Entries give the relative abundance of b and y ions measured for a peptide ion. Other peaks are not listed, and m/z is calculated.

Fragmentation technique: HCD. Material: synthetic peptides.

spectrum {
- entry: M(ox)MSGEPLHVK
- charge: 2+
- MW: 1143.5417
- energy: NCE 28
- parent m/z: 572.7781
(866.47, 1.00) <y8>
(279.08, 0.51) <b2>
(593.38, 0.51) <y5>
(779.44, 0.40) <y7>
(366.12, 0.15) <b3>
(997.51, 0.13) <y9>
(246.18, 0.12) <y2>
(147.11, 0.11) <y1>
(383.24, 0.11) <y3>
(552.18, 0.11) <b5>
(450.19, 0.06) <b8^2>
(899.38, 0.06) <b8>
(722.42, 0.05) <y6>
(433.74, 0.03) <y8^2>
(762.32, 0.03) <b7>
(297.19, 0.02) <y5^2>
(423.14, 0.02) <b4>
(499.26, 0.02) <y9^2>
(499.73, 0.02) <b9^2>
(496.32, 0.01) <y4>
}

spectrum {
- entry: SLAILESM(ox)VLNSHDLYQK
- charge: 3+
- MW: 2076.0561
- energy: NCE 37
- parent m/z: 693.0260
(201.12, 1.00) <b2>
(272.16, 0.75) <b3>
(1004.48, 0.27) <y8>
(147.11, 0.23) <y1>
(1117.56, 0.22) <y9>
(890.44, 0.19) <y7>
(803.40, 0.13) <y6>
(725.85, 0.12) <y12^2>
(1216.63, 0.12) <y10>
(385.24, 0.11) <b4>
(275.17, 0.10) <y2>
(438.23, 0.10) <y3>
(551.32, 0.10) <y4>
(666.35, 0.10) <y5>
(559.29, 0.07) <y9^2>
(846.92, 0.06) <y14^2>
(502.74, 0.04) <y8^2>
(1450.70, 0.04) <y12>
}

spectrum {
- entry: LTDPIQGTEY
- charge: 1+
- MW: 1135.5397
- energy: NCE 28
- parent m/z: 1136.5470
(807.39, 1.00) <y7>
(597.25, 0.87) <y5>
(668.36, 0.82) <b6>
(826.43, 0.38) <b8>
(540.30, 0.36) <b5>
(725.38, 0.33) <b7>
(427.22, 0.32) <b4>
(955.47, 0.27) <b9>
(922.42, 0.15) <y8>
(330.17, 0.13) <b3>
(710.34, 0.05) <y6>
(412.17, 0.04) <y3>
(311.12, 0.03) <y2>
(469.19, 0.02) <y4>
(215.14, 0.01) <b2>
(1023.46, 0.01) <y9>
}

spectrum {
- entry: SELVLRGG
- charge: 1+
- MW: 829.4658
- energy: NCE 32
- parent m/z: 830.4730
(330.17, 1.00) <b3>
(614.40, 0.63) <y6>
(429.23, 0.61) <b4>
(698.42, 0.41) <b6>
(217.08, 0.38) <b2>
(289.16, 0.12) <y3>
(542.32, 0.08) <b5>
(402.25, 0.06) <y4>
(501.31, 0.06) <y5>
(755.44, 0.05) <b7>
}